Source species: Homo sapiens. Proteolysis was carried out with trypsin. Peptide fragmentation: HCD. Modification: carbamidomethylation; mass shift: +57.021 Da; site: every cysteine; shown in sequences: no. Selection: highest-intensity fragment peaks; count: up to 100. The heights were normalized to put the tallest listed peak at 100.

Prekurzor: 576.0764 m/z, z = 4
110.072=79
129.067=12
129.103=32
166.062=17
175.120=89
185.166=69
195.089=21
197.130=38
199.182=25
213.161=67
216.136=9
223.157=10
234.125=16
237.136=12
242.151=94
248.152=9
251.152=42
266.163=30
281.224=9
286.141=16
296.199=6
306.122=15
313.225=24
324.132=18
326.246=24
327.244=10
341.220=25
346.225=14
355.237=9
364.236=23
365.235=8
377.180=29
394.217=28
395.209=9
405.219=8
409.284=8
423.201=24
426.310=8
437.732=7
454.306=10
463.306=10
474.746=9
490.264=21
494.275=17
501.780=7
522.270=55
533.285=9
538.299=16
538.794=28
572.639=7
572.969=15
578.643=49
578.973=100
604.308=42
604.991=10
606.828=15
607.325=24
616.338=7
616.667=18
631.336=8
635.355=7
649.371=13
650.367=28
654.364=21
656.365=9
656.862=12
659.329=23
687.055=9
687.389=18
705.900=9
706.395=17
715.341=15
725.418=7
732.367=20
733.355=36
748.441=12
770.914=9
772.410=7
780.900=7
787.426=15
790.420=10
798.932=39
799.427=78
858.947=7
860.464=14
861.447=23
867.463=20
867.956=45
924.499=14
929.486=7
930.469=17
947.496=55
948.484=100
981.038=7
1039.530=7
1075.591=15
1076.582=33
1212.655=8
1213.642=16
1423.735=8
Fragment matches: 175.12 = y1 +R; 377.18 = y3 +SD; 490.26 = y4 +L; 604.31 = y5 +N; 733.36 = y6 +Q(deam); 861.45 = y7 +K; 948.48 = y8 +S; 474.75 = y8²⁺; 1076.58 = y9 +K; 538.79 = y9²⁺; 1213.64 = y10 +H; 607.33 = y10²⁺; 405.22 = y10³⁺; 656.86 = y11²⁺ +V; 706.40 = y12²⁺ +V; 770.91 = y13²⁺ +E; 799.43 = y14²⁺ +G; 533.29 = y14³⁺; 867.96 = y15²⁺ +H; 578.97 = y15³⁺; 924.50 = y16²⁺ +I; 616.67 = y16³⁺; 981.04 = y17²⁺ +L; 654.36 = y17³⁺; 687.39 = y18³⁺ +V; 129.07 = b2 +GA; 242.15 = b3 +L; 341.22 = b4 +V; 454.31 = b5 +L; 715.34 = y6-H2O; 930.47 = y8-H2O; 790.42 = y14-H2O²⁺; 858.95 = y15-H2O²⁺; 313.23 = a4; 426.31 = a5; 185.17 = internal LV-CO; 195.09 = internal HG; 213.16 = internal LV; 216.14 = internal KS; 223.16 = internal IH-CO; 237.14 = internal VH; 251.15 = internal IH; 266.16 = internal HK; 286.14 = internal GEV; 306.12 = internal HGE-H2O; 324.13 = internal HGE; 326.25 = internal LVL; 364.24 = internal LIH; 365.24 = internal VHK; 423.20 = internal HGEV; 463.31 = internal VLIH; 110.07 = Imm-H
First choice: GALVLIHGEVVHKSKQ(deam)NLSDR
Conf.: fairly confident, 90%
Not ruled out: GALVLIHGEVVHKSKQN(deam)LSDR - doubtful, 5%
PTMs: deamidation on Q16 | Calculated mass: 2300.2601 Da | Intensity explained: 66% | Backbone bonds with an ion: 18 of 20 | Protein: Phytanoyl-CoA dioxygenase domain-containing protein 1 (PHYHD1, Q5SRE7) | Taxon: Homo sapiens | Measured neutral mass: 2300.276 Da | Order taken from the database: G1-A2, S19-D20